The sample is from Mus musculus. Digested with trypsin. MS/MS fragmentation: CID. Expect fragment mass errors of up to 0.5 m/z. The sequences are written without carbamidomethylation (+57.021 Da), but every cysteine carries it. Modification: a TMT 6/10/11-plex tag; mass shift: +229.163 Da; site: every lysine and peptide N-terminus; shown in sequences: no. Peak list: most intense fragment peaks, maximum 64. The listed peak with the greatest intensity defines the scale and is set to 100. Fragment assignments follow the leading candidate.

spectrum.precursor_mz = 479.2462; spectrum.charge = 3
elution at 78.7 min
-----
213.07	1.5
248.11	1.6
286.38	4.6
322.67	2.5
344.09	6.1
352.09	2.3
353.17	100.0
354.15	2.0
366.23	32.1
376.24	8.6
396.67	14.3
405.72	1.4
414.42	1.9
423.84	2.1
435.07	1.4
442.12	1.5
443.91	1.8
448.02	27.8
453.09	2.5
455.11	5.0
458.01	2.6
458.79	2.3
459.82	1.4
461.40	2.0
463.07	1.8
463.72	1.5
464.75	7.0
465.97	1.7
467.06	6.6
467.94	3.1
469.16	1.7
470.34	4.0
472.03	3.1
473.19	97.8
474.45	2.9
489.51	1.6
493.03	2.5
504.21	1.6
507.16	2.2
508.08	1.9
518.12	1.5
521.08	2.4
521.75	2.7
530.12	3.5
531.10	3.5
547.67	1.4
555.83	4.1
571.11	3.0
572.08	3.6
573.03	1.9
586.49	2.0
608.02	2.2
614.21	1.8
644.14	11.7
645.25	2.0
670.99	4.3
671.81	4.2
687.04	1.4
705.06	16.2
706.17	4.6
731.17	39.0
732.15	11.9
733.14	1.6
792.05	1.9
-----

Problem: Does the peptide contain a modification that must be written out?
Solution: No.

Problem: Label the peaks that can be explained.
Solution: y4 493.03, y5 +D 608.02, y6 +P 705.06, y6^2 353.17, y7^2 +S 396.67, y8^2 +L 453.09, b4 644.14, b5 +S 731.17, b5^2 366.23, precursor-H2O^3 473.19, b4 13C 645.25, y6 13C 706.17, b5 13C 732.15

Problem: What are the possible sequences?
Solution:
1) LGMLSPDGTCR | probable

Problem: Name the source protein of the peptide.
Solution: Fatty acid synthase (Fasn, P19096), residues 203 to 213.

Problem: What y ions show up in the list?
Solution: y4, y5, y6, y7 and y8.

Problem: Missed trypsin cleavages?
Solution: Zero.